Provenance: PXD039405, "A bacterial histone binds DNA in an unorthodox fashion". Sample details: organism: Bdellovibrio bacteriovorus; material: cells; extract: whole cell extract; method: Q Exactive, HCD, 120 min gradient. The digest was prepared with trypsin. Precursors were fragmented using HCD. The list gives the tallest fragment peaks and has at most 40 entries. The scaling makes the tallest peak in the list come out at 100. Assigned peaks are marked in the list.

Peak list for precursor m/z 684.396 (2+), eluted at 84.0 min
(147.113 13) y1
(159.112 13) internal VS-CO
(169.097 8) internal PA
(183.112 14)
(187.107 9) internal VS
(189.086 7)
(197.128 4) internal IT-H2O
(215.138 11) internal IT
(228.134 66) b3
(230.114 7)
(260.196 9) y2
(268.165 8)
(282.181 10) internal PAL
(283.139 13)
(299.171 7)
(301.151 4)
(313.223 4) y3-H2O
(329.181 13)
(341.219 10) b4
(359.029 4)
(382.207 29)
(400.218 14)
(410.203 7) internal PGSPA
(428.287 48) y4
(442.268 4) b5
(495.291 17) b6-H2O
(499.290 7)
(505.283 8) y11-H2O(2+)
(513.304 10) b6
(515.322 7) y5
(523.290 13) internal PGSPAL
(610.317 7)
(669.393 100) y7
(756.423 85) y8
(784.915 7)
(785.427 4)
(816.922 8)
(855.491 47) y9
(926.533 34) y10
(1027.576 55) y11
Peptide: GAVITAVSPGSPALK (confidence 0.99)
PTMs: none
Chemical formula: C61H106N16O19
Cleavages seen: 10 of 14
Species: Bdellovibrio bacteriovorus
Precursor neutral mass: 1366.777 Da